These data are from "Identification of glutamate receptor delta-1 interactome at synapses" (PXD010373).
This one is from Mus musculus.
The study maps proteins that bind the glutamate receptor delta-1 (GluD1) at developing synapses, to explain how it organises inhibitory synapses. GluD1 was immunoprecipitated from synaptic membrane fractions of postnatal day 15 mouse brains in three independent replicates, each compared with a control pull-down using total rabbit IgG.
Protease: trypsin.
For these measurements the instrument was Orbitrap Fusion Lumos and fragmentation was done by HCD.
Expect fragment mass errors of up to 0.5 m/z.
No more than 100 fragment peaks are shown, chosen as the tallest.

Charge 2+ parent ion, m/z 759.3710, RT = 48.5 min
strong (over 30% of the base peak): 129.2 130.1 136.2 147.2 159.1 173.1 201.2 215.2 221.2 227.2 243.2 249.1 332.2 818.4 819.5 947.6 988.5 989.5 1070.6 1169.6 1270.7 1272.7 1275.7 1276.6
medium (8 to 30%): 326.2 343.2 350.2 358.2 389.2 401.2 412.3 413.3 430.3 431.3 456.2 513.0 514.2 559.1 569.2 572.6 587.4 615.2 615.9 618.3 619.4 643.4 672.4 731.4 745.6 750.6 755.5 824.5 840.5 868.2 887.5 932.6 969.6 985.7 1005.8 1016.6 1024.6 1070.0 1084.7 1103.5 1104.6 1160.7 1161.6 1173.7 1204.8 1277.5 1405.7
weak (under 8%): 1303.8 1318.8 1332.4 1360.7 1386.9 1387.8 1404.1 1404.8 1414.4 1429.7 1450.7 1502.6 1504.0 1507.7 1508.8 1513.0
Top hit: LEDGDGISLNDIEK, secure, 99%
Mods: none
Formula: C63H104N16O27
Calculated monoisotopic mass: 1516.7257 Da
Mass error: +1.2 ppm
Matched intensity: 28%
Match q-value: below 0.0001
Protein's organism: Mus musculus
Neutral mass: 1516.727 Da
Order not shown by the fragments: G6-I7, N10-D11, I12-E13
Fragment ions: 215.2 -> a2; 818.4 -> y7; 129.2 -> y1-H2O; 243.2 -> b2; 988.5 -> y9; 147.2 -> y1; 1275.7 -> y12; 618.3 -> y5; 731.4 -> y6; 1160.7 -> y11; 358.2 -> b3; 750.6 -> p-H2O^2+; 389.2 -> y3; 672.4 -> a7; 569.2 -> b6-H2O; 1103.5 -> y10; 1387.8 -> y13-NH3; 1404.8 -> y13